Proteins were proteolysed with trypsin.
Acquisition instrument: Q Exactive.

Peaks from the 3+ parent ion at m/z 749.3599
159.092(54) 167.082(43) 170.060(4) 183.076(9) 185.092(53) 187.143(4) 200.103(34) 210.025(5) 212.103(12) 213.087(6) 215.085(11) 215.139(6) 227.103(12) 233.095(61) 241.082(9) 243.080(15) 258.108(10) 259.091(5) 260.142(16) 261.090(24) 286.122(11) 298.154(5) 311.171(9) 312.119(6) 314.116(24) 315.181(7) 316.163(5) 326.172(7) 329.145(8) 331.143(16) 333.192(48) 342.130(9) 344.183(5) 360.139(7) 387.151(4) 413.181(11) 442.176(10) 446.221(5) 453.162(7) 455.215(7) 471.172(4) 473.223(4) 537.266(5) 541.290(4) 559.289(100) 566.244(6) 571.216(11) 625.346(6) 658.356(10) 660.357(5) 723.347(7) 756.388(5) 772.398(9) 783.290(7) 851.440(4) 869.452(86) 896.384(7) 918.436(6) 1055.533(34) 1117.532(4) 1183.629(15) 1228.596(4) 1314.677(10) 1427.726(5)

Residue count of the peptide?
Number of residues: 18.

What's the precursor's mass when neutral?
It is 2245.058 Da, since (m/z − 1.00728) × 3 gives that value.

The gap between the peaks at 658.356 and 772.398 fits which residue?
A gap of 114.042 fits asparagine (N), residue mass 114.043.

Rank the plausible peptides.
EMAQEETLMKWPNVPEWK [near certain, 99%]

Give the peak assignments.
y4 (559.289), y7 (869.452), a2 (233.095), imm(W) (159.092), y2 (333.192), int(AQ) (200.103), y8 (1055.533), b2 (261.090), b3-18 (314.116), int(MK) (260.142), int(MAQ) (331.143), y9 (1183.629), b2-18 (243.080), int(PE) (227.103), int(PN) (212.103), int(PEW) (413.181), b5-18 (571.216), int(QE) (258.108), b4-18 (442.176), y5 (658.356), y10 (1314.677), int(EE-18) (241.082), int(PNV) (311.171), y6 (772.398), int(EET-18) (342.130), int(AQE) (329.145), int(EET) (360.139), int(VPE) (326.172), int(PNVPEW) (723.347), y2-18 (315.181), int(TL) (215.139), int(ETL) (344.183), y2-17 (316.163), y12-17^2+ (756.388), int(EE) (259.091), int(PNVPE) (537.266), int(MKW) (446.221), int(QEE) (387.151), int(TL-28) (187.143), y7-18 (851.440), int(EETL) (473.223)

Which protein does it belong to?
Large ribosomal subunit protein uL29m (LtaPh_0402500, A0A640K7U3, Leishmania tarentolae), residues 386 to 403.

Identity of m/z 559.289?
The ion y4 gives the peak at m/z 559.289; it corresponds to the last 4 residues (PEWK), charge 1+.

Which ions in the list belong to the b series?
b2.